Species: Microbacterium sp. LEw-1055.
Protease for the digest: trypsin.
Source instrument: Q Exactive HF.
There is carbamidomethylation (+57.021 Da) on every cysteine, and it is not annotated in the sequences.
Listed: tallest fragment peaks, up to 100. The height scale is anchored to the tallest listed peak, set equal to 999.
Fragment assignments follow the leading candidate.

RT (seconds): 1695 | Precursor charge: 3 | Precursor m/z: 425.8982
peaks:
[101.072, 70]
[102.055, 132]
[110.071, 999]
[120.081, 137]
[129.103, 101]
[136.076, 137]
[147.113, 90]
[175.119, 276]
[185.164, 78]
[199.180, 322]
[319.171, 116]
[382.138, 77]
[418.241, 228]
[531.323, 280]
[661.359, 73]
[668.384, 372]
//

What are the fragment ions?
y1 +R = 175.119, y3 +GS = 319.171, y4 +V = 418.241, y5 +L = 531.323, y6 +H = 668.384, a2 = 199.180, internal-DEH = 382.138, imm. E = 102.055, imm. H = 110.071

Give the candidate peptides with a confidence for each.
LLDEHHLVGSR [0.99]

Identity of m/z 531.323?
m/z 531.323 is assigned as y5, that is, the last 5 residues (LVGSR), charge 1+.

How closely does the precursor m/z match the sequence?
Calculated m/z: 425.8983; error: -0.3 ppm.

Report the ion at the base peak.
At m/z 110.071: imm. H, corresponding to the immonium ion of histidine.

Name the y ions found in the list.
y1, y3, y4, y5 and y6.